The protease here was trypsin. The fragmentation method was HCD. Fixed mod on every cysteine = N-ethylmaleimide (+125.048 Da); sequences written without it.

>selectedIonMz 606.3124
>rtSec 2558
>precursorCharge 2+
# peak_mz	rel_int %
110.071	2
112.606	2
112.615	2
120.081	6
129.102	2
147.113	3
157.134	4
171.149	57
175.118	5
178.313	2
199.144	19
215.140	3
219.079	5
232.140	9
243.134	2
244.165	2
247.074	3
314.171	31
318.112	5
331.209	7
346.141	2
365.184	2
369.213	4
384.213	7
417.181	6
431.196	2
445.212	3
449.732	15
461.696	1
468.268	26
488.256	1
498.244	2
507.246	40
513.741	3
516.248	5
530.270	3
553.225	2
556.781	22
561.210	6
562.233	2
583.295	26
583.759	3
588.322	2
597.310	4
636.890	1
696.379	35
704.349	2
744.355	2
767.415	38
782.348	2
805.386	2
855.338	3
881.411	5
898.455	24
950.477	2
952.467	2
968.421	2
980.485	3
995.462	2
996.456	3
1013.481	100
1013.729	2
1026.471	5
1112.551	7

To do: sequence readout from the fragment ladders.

Neutral precursor mass: 1210.610 Da, from m/z 606.3124 at charge 2+.

We read the y series from the C-terminus, starting from water plus a proton (19.018):
y1 175.118: +156.100 = R
y2 232.140: +57.022 = G
y3 331.209: +99.069 = V
y4 468.268: +137.059 = H
y5 583.295: +115.027 = D
y6 696.379: +113.084 = L/I
y7 767.415: +71.036 = A
y8 898.455: +131.040 = M
y9 1013.481: +115.026 = D
y10 1112.551: +99.070 = V
From the last y ion to the intact peptide (MH+): 99.07 = V

b fragments, read from the N-terminus, starting with one proton (1.007):
b2 199.144: +198.137 = a mass that would fit V + V
b3 314.171: +115.027 = D
b4 445.212: +131.041 = M
b5 516.248: +71.036 = A
b7 744.355: +228.107 = a gap that may be D + L/I, or E + V, or M + P (this step gives no order)
b8 881.411: +137.056 = H
b9 980.485: +99.074 = V
Whole peptide (MH+, less water) minus the last b ion: 213.12 = a gap that may be G + R, or N + V (this step gives no order)

It matches VVDMALDHVGR, which is 1210.613 Da by calculation. Telling L from I takes more than these masses.

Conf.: high, 99%
Fragment assignments:
110.071 → imm. H
171.149 → a2
175.118 → y1
199.144 → b2
219.079 → DM-CO internal
232.140 → y2
247.074 → DM internal
314.171 → b3
318.112 → DMA internal
331.209 → y3
346.141 → VDM internal
384.213 → y7²⁺
417.181 → VDMA internal
431.196 → DMAL internal
445.212 → b4
449.732 → y8²⁺
468.268 → y4
488.256 → a5
498.244 → b5-H2O
507.246 → y9²⁺
516.248 → b5
556.781 → y10²⁺
583.295 → y5
597.310 → prec-H2O²⁺
696.379 → y6
744.355 → b7
767.415 → y7
881.411 → b8
898.455 → y8
980.485 → b9
995.462 → y9-H2O
996.456 → y9-NH3
1013.481 → y9
1112.551 → y10